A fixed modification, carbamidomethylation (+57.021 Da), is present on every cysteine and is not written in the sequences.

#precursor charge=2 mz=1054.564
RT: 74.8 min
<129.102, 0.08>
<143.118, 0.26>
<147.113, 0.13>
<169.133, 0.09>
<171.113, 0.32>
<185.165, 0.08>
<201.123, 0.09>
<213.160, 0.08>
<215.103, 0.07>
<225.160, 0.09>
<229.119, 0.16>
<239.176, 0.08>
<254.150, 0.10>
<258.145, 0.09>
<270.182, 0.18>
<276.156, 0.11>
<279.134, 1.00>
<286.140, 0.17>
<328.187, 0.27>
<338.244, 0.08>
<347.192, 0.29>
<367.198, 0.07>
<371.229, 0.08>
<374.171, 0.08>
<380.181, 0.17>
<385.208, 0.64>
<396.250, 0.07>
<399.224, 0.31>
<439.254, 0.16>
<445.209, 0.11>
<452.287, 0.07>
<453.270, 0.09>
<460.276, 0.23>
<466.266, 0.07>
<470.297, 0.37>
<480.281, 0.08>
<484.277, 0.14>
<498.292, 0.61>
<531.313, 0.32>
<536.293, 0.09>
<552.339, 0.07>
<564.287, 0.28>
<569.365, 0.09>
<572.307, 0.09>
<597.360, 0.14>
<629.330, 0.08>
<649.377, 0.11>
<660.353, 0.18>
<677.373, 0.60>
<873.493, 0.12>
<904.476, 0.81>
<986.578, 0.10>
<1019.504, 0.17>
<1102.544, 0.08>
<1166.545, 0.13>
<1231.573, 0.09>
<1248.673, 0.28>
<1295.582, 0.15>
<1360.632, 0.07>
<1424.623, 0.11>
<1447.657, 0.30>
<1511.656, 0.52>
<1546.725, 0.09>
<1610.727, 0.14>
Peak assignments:
ion	m/z
y2	279.134
b6	677.373
b5	564.287
b11	1248.673
y3	380.181
b8	873.493
a6	649.377
b9	986.578
int. PVG	254.150
int. PVIFD	572.307
a5	536.293
Possible identities:
- ANQLHIPVIFDPVGVGATPY (90%)
Calculated monoisotopic mass: 2107.1102 Da
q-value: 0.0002
From protein: Hydroxyethylthiazole kinase (thiM, A0A857DGF2)
Location: 85-104
Precursor neutral mass: 2107.113 Da
Termini: one end was not made by the enzyme
Order taken from the database: A1-H5, P7-V8, F10-D11, P12-A17, P19-Y20

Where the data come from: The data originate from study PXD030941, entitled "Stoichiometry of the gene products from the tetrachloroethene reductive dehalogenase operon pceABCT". The sample under study is from Dehalobacter restrictus. Digestion: trypsin. Acquired on Orbitrap Exploris 480 with HCD.